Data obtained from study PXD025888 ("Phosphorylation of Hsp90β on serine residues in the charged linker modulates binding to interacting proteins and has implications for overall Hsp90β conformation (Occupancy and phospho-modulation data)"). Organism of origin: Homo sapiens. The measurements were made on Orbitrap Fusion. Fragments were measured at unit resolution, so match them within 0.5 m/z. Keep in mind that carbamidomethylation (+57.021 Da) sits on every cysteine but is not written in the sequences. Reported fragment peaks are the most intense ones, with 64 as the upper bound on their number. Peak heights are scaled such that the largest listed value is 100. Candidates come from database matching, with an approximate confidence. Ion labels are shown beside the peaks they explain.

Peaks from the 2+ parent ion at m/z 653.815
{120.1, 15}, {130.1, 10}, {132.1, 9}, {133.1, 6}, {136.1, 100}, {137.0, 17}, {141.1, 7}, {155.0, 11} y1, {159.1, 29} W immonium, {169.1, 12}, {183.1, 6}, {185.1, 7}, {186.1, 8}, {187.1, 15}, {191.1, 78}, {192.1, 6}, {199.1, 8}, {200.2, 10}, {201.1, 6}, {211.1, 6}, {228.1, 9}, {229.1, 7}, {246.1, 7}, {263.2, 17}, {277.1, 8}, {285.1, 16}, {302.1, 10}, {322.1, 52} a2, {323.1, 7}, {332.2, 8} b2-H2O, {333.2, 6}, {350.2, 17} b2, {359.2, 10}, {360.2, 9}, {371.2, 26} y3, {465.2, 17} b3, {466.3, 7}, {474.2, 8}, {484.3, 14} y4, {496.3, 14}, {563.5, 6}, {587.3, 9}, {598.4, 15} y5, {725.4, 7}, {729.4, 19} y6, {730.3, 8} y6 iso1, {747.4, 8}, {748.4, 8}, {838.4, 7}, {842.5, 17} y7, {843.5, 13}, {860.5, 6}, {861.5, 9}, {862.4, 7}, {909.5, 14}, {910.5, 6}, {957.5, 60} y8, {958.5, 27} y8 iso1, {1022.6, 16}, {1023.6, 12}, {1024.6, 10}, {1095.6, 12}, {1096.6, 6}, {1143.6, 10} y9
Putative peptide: YWDLMNLSEK[Label:13C(6)15N(2)]
How sure: near certain
Runners-up: none
Modified residues: a heavy SILAC label on K10
Elemental formula: C53[13C]6H87N11[15N]2O18S
Backbone bonds with an ion: 8 of 9
Protein: GTP-binding protein 4 (GTPBP4, Q9BZE4)
Species: Homo sapiens
Neutral mass: 1305.615 Da
Residues the ladder does not order: S8-E9